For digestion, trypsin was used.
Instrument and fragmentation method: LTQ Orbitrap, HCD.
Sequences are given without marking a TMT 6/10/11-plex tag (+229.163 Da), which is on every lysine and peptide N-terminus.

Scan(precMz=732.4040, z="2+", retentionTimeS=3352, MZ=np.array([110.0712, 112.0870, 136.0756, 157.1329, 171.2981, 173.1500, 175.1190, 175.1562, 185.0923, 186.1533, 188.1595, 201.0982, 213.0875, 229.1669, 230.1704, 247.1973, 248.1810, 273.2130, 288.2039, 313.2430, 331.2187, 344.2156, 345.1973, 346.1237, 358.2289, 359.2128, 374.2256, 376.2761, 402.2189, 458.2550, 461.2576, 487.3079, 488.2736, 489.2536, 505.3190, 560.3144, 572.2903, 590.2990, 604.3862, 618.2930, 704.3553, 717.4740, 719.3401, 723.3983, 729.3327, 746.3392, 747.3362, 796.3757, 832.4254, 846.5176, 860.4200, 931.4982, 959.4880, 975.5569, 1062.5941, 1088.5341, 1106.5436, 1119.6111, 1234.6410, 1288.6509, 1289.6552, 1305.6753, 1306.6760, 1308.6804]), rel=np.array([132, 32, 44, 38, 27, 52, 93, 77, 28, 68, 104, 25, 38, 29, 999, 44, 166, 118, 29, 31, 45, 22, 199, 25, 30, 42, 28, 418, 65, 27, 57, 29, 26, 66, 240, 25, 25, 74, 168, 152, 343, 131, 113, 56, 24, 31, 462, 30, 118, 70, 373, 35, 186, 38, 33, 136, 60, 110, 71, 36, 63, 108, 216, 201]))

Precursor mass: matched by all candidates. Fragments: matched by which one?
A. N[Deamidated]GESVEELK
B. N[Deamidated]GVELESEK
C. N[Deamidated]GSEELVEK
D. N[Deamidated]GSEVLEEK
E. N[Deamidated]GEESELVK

C (N[Deamidated]GSEELVEK).

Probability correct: 0.99
Peak identities: 230.1704 is intact tag | 345.1973 is b1 | 346.1237 is internal SEE | 374.2256 is a2 | 376.2761 is y1 | 402.2189 is b2 | 461.2576 is a3 | 487.3079 is y2-H2O | 489.2536 is b3 | 505.3190 is y2 | 560.3144 is y8++ | 590.2990 is a4 | 604.3862 is y3 | 618.2930 is b4 | 717.4740 is y4 | 719.3401 is a5 | 723.3983 is precursor-H2O++ | 729.3327 is b5-H2O | 747.3362 is b5 | 832.4254 is a6 | 846.5176 is y5 | 860.4200 is b6 | 931.4982 is a7 | 959.4880 is b7 | 975.5569 is y6 | 1062.5941 is y7 | 1088.5341 is b8 | 1119.6111 is y8